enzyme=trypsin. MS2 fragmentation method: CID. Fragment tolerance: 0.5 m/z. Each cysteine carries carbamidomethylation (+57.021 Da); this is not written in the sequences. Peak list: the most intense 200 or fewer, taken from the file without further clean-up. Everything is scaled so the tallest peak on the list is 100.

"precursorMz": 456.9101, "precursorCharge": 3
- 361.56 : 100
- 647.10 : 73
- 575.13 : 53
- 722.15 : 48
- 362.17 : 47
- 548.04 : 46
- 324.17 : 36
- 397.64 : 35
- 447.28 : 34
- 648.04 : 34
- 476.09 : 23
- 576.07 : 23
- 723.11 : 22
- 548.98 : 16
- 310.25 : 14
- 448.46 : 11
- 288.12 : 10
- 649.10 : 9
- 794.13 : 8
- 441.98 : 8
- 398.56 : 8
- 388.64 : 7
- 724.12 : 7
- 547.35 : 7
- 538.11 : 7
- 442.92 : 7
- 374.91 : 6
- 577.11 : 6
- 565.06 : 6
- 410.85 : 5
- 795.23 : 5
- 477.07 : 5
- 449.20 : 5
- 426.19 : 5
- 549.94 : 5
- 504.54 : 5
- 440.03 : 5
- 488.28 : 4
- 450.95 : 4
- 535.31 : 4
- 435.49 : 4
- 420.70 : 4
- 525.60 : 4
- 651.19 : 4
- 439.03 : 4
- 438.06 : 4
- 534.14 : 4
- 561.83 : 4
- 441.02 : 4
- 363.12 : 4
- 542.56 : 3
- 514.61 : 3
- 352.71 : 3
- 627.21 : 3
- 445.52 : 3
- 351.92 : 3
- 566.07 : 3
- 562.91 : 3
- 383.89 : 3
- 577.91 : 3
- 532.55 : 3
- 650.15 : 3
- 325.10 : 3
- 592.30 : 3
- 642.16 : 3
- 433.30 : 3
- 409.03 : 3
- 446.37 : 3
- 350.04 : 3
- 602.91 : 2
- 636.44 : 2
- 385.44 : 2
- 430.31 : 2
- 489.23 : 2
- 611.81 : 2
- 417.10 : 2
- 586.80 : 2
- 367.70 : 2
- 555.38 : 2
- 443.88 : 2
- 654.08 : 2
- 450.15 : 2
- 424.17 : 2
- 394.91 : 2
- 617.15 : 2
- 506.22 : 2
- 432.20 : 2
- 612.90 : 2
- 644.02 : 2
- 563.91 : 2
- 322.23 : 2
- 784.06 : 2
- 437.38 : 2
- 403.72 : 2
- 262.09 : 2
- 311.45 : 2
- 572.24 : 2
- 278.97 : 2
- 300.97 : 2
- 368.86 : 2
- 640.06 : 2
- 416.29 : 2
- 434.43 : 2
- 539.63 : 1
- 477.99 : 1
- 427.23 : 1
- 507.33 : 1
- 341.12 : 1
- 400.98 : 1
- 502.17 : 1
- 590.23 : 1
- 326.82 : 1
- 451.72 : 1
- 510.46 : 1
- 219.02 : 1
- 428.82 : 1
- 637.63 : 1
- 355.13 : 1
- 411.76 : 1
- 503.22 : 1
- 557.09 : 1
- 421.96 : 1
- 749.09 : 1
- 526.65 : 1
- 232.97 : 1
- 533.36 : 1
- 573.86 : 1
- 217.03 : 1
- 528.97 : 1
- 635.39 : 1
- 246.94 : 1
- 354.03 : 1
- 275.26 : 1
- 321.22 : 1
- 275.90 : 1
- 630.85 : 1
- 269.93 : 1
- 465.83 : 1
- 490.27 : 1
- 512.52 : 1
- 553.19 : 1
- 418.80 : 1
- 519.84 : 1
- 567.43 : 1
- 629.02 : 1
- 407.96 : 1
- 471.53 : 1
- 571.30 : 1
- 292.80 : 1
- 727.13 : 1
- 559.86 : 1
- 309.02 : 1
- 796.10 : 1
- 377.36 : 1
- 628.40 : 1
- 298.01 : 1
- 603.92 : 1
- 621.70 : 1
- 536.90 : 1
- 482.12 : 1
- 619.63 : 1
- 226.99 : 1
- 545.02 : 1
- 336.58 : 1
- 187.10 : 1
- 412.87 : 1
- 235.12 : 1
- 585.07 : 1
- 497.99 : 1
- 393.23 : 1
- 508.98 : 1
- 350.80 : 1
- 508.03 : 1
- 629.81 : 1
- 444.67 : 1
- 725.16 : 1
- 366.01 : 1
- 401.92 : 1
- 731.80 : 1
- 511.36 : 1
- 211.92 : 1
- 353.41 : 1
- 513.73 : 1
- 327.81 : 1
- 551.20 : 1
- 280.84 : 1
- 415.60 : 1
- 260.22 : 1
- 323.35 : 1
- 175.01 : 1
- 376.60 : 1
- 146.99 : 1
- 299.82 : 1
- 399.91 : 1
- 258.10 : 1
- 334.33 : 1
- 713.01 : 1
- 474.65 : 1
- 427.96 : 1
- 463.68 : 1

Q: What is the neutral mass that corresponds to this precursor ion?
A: The value is 1367.708 Da, the product of (m/z − 1.00728) and 3.

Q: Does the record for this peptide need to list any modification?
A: No, there is none to report.

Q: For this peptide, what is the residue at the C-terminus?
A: The residue is lysine (K).

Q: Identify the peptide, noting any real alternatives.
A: RFEDVFVDTLK, secure, 99%

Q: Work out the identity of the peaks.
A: 476.09 = y4, 575.13 = y5 +V, 288.12 = y5^2, 722.15 = y6 +F, 361.56 = y6^2, 548.04 = b4, 647.10 = b5 +V, 324.17 = b5^2, 794.13 = b6 +F, 397.64 = b6^2, 447.28 = b7^2 +V, 477.07 = y4 iso1, 548.98 = b4 iso1, 576.07 = y5 iso1, 648.04 = b5 iso1, 723.11 = y6 iso1

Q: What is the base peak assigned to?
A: Identity of m/z 361.56: y6^2 - the last 6 residues (FVDTLK), charge 2+.

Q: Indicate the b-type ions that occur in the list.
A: b4, b5, b6 and b7.

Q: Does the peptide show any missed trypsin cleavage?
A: 1, on the C-terminal side of R1.

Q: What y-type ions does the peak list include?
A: y4, y5 and y6.